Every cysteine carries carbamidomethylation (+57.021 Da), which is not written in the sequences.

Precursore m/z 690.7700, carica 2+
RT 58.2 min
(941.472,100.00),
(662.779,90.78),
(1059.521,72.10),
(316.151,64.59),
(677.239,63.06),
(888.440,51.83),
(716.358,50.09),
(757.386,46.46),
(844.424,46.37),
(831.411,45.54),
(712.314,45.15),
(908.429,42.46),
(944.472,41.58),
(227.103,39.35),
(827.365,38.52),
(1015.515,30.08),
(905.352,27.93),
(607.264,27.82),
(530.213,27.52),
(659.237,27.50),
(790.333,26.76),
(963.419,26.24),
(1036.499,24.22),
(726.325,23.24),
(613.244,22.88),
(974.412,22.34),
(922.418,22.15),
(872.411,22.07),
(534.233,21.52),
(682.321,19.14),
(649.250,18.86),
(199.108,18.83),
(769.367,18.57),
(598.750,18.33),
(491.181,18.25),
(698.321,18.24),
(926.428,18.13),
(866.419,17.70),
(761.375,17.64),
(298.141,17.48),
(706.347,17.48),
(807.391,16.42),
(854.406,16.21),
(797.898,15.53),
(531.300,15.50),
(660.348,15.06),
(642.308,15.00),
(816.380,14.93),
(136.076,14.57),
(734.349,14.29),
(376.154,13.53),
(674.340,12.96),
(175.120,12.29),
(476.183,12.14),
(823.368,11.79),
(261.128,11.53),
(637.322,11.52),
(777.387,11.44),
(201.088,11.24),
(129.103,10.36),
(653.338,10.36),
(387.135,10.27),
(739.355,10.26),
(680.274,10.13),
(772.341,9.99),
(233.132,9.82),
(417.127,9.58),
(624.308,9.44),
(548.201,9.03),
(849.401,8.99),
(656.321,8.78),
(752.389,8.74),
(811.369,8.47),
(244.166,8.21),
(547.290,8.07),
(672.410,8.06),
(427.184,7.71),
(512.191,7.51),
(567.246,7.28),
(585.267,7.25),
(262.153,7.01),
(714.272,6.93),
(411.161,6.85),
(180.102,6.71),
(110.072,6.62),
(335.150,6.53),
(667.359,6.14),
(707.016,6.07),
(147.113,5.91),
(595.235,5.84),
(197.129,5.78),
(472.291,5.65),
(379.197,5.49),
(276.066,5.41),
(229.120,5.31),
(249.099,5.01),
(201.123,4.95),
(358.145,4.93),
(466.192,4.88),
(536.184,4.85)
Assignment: M(ox)LDDGEIDCPEA - 99%
Modified residues: oxidation on M1
Error: +2.4 ppm
Matched intensity: 19%
Backbone bonds with an ion: 8 of 11
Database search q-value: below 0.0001
Organism: Toxoplasma gondii
Precursor neutral mass: 1379.525 Da
Fragment ions: {"y(3)": 316.151, "y(4)": 476.183, "b(2)": 261.128, "b(3)": 376.154, "b(4)": 491.181, "b(5)": 548.201, "b(6)": 677.239, "b(7)": 790.333, "b(8)": 905.352, "y(2)-H2O": 201.088, "y(3)-H2O": 298.141, "b(2)-CH4SO": 197.129, "b(3)-H2O": 358.145, "b(4)-CH4SO": 427.184, "b(6)-CH4SO": 613.244, "b(6)-H2O": 659.237, "a(2)": 233.132, "a(6)": 649.250}

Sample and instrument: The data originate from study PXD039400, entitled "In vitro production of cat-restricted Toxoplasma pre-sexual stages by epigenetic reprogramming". Species in the dataset: Homo sapiens and Toxoplasma gondii RH. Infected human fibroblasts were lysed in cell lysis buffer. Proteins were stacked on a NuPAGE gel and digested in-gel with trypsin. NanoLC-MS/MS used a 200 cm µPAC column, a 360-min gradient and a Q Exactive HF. Sample conditions: strain: RH AP2XII-1 mAID / AP2XI-2 mAID; material: infected human foreskin fibroblast cells; genotype: AP2XII-1 and AP2XI-2 conditional double knockdown (auxin-inducible degron); treatment: indole-3-acetic acid (AP2 depletion); time: 48 h; medium: DMEM with 10% fetal bovine serum. Protease for the digest: trypsin. MS/MS acquired on Q Exactive HF.